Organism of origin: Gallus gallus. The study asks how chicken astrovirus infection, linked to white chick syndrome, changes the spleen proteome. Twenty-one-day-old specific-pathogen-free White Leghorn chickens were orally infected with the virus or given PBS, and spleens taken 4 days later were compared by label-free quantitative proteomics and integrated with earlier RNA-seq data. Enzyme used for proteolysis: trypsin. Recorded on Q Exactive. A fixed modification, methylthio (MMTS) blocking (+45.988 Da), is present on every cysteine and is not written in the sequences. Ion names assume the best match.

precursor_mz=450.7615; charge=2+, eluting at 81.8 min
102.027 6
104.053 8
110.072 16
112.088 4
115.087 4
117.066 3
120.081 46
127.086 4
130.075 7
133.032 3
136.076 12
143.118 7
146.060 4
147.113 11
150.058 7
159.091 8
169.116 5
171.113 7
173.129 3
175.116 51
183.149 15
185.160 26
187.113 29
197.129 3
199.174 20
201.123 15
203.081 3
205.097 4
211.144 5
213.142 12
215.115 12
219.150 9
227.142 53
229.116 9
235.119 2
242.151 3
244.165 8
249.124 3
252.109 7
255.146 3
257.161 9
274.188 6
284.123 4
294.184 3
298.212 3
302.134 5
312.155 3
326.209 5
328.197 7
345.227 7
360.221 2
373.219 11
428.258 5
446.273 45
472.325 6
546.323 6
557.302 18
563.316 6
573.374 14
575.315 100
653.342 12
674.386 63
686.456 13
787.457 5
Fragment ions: 175.12 = y1 +R | 274.19 = y2 +V | 345.23 = y3 +A | 446.27 = y4 +T | 575.32 = y5 +E | 674.39 = y6 +V | 227.14 = b2 +[Acetyl]-AL | 326.21 = b3 +V | 257.16 = y2-NH3 | 328.20 = y3-NH3 | 428.26 = y4-H2O | 557.30 = y5-H2O | 298.21 = a3 | 143.12 = int AV-CO | 171.11 = int AV | 284.12 = int ETA-H2O | 302.13 = int ETA | 112.09 = imm(R-NH3)
Candidate peptides:
  [Acetyl]-ALVETAVR (0.99)
Modifications: acetylation on the N-terminus | Monoisotopic mass: 899.5076 Da | Intensity explained: 49% | Bond coverage: 6 of 7 | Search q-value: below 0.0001 | Protein: Isoamyl acetate-hydrolyzing esterase 1 homolog (IAH1, A0A8V0XIU4) | Residues: 68-75 | Protein's organism: Gallus gallus | Order not shown by the fragments: A1-L2